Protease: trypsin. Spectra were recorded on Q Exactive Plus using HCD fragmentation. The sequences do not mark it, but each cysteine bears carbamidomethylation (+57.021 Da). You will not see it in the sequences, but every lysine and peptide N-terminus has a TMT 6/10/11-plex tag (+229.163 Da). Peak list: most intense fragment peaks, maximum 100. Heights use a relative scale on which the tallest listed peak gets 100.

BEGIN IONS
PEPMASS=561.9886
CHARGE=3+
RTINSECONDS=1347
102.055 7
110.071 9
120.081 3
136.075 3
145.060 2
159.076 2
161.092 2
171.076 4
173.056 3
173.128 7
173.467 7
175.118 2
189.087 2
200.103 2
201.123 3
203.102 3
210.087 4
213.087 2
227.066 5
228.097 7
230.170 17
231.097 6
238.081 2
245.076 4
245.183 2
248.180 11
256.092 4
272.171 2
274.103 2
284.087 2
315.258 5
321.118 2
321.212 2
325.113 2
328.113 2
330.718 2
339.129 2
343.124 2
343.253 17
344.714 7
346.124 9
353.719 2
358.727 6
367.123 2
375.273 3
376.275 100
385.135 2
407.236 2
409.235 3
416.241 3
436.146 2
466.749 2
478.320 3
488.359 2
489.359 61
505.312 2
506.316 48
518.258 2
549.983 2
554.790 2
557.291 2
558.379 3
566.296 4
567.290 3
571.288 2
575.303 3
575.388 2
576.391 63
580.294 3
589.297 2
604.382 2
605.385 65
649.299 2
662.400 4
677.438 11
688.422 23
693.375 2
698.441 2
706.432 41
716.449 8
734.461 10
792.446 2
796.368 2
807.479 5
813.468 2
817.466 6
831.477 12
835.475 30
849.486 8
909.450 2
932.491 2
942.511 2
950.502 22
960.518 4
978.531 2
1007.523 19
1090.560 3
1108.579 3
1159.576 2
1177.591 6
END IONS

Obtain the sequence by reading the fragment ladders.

Neutral precursor mass: 1682.944 Da, from m/z 561.9886 at charge 3+.

y ladder, starting at 19.018 for water plus a proton, read from the C-terminus:
y1 376.275: +357.257 = K(+229.16)
y2 489.359: +113.084 = L/I
y3 576.391: +87.032 = S
y4 677.438: +101.047 = T
y5 734.461: +57.023 = G
y6 849.486: +115.025 = perhaps D
y7 978.531: +129.045 = E
From the final y ion to the whole peptide (MH+): 705.42 = a gap (residues unknown)

b series, read from the N-terminus, beginning at a proton (1.007):
b1 343.253: +342.246 = L/I with the terminal +229.16
b2 506.316: +163.063 = Y
b3 605.385: +99.069 = V
b4 706.432: +101.047 = T
b5 835.475: +129.043 = E
b6 950.502: +115.027 = perhaps D
b7 1007.523: +57.021 = G
b8 1108.579: +101.056 = T
The last b ion falls 557.36 short of MH+ minus water, which corresponds to a gap (residues unknown)

Partial sequence: LYVTE<115.027>GTSLK. I and L are not distinguished.

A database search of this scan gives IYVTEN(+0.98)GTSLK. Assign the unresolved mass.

N(+0.98) accounts for the 115.027 gap (calc. 115.027).
The whole peptide comes to 1682.950 Da, against 1682.944 measured.

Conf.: confident
Peak identities: {"102.055": "immonium E", "136.075": "immonium Y", "145.060": "int. N(+0.98)G-CO", "159.076": "int. GT", "161.092": "int. TS-CO", "171.076": "int. TS-H2O", "173.056": "int. N(+0.98)G", "173.128": "int. VT-CO", "189.087": "int. TS", "201.123": "int. VT", "203.102": "int. TE-CO", "213.087": "int. TE-H2O", "227.066": "int. EN(+0.98)-H2O", "230.170": "intact tag", "231.097": "int. TE", "245.076": "int. EN(+0.98)", "245.183": "y2²⁺", "256.092": "int. N(+0.98)GT-H2O", "274.103": "int. N(+0.98)GT", "315.258": "a1", "328.113": "int. TEN(+0.98)-H2O", "343.253": "b1", "346.124": "int. TEN(+0.98)", "358.727": "y5-H2O²⁺", "376.275": "y1", "416.241": "y6-H2O²⁺", "478.320": "a2", "489.359": "y2", "506.316": "b2", "558.379": "y3-H2O", "576.391": "y3", "605.385": "b3", "677.438": "y4", "688.422": "b4-H2O", "706.432": "b4", "716.449": "y5-H2O", "734.461": "y5", "807.479": "a5", "817.466": "b5-H2O", "831.477": "y6-H2O", "835.475": "b5", "849.486": "y6", "932.491": "b6-H2O", "950.502": "b6", "960.518": "y7-H2O", "978.531": "y7", "1007.523": "b7", "1090.560": "b8-H2O", "1108.579": "b8", "1177.591": "b9-H2O"}